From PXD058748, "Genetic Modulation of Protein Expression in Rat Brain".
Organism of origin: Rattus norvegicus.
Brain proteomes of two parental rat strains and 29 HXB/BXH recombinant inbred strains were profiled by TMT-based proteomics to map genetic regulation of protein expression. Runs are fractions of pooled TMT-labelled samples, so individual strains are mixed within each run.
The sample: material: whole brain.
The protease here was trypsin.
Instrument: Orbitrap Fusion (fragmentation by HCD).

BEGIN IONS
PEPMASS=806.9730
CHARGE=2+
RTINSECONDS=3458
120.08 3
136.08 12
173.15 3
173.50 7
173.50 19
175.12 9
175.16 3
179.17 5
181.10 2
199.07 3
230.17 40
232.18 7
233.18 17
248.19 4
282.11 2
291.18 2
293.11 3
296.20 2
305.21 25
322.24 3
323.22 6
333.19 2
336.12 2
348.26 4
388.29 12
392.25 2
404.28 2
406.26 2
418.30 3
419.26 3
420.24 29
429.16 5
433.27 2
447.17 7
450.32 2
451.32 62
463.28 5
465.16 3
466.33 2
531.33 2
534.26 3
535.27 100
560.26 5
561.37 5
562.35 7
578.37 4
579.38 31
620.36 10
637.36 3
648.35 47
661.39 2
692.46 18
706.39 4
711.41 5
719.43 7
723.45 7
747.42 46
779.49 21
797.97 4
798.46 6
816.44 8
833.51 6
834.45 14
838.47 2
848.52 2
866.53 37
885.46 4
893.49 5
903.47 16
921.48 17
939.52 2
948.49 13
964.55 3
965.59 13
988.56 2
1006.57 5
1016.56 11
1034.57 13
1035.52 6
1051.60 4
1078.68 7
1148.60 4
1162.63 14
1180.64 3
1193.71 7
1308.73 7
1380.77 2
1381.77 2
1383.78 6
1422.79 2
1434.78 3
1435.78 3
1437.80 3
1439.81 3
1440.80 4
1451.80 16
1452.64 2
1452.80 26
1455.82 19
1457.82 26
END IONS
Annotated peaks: 451.32 (y1 +K[TMTpro]) | 579.38 (y2 +Q) | 692.46 (y3 +L) | 779.49 (y4 +S) | 866.53 (y5 +S) | 965.59 (y6 +V) | 1078.68 (y7 +I) | 1193.71 (y8 +D) | 420.24 (b1 +[TMTpro]-D) | 535.27 (b2 +D) | 648.35 (b3 +I) | 747.42 (b4 +V) | 834.45 (b5 +S) | 921.48 (b6 +S) | 1034.57 (b7 +L) | 1162.63 (b8 +Q) | 561.37 (y2-H2O) | 562.35 (y2-NH3) | 848.52 (y5-H2O) | 531.33 (y7-NH3^2+) | 816.44 (b5-H2O) | 903.47 (b6-H2O) | 1016.56 (b7-H2O) | 392.25 (a1) | 620.36 (a3) | 719.43 (a4) | 893.49 (a6) | 1006.57 (a7) | 797.97 (parent-H2O^2+) | 798.46 (parent-NH3^2+) | 305.21 (cleaved tag)
Potential peptides:
1. [TMTpro]-DDIVSSLQK[TMTpro] (prob. 99%)
Mass error: -0.9 ppm
Share of listed intensity explained: 59%
Bonds covered: 8 of 8
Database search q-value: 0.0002
From protein: Protein FAM81A (Fam81a, D4A7T8)
Protein's organism: Rattus norvegicus
Observed mass: 1611.931 Da